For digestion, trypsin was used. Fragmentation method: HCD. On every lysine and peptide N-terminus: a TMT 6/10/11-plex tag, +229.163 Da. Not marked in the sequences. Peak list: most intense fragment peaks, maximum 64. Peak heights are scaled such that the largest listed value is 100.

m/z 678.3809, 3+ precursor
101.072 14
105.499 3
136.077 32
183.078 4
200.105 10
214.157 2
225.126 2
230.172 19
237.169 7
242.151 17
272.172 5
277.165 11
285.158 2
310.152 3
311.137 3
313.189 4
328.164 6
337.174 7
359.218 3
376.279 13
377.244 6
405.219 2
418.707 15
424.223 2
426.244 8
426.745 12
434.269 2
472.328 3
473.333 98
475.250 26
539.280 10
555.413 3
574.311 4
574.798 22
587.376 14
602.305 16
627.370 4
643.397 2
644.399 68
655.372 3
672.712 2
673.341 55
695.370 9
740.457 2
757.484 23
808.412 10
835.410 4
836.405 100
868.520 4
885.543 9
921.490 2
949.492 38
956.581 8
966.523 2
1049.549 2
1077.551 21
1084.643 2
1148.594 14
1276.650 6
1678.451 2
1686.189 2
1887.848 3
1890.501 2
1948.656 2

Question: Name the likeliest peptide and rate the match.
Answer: {"ENEAYLQAQLGNPK": "confident"}

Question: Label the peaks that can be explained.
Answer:
mz,ion
101.072,immonium Q
136.077,immonium Y
200.105,internal-QA
214.157,internal-LQ-CO
230.172,whole tag
237.169,y2^2
242.151,internal-LQ
285.158,internal-LGN
313.189,internal-LQA
328.164,internal-QAQ
359.218,b1
376.279,y1
405.219,internal-YLQ
473.333,y2
574.311,a3
587.376,y3
602.305,b3
627.370,y4-NH3
644.399,y4
673.341,b4
740.457,y5-NH3
757.484,y5
808.412,a5
836.405,b5
868.520,y6-NH3
885.543,y6
921.490,a6
949.492,b6
956.581,y7
1049.549,a7
1077.551,b7
1084.643,y8
1148.594,b8
1276.650,b9

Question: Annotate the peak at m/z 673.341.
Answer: What appears at m/z 673.341 is b4, namely the first 4 residues (ENEA), charge 1+.

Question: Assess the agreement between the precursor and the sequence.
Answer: Error +10.5 ppm vs. calculated m/z 678.3738.

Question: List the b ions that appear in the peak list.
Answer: b1, b3, b4, b5, b6, b7, b8 and b9.